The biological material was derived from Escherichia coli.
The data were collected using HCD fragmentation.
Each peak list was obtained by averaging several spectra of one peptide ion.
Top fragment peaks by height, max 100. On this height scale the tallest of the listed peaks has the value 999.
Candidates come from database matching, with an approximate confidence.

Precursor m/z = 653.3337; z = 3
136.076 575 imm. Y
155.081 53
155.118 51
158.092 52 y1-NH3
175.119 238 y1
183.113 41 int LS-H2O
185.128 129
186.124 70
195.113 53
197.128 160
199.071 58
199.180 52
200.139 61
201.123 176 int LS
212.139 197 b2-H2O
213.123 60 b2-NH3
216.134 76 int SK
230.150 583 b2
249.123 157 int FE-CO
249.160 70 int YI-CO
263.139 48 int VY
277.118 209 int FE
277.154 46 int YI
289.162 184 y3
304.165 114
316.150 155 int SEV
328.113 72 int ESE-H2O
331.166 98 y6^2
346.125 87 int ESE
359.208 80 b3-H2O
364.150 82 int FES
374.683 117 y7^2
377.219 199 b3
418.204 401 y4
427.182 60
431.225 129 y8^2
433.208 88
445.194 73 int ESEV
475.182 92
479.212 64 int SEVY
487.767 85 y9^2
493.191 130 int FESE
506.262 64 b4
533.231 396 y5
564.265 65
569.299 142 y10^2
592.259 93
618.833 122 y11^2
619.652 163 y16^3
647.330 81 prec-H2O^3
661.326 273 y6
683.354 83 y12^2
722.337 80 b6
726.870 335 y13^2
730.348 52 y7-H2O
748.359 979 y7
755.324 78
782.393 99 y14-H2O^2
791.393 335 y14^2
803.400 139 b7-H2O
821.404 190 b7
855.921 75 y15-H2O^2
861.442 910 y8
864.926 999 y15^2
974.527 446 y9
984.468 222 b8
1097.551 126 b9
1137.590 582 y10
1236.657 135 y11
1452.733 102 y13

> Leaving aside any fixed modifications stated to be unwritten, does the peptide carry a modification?
No.

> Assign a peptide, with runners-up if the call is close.
TKFESEVYILSKDEGGR [high]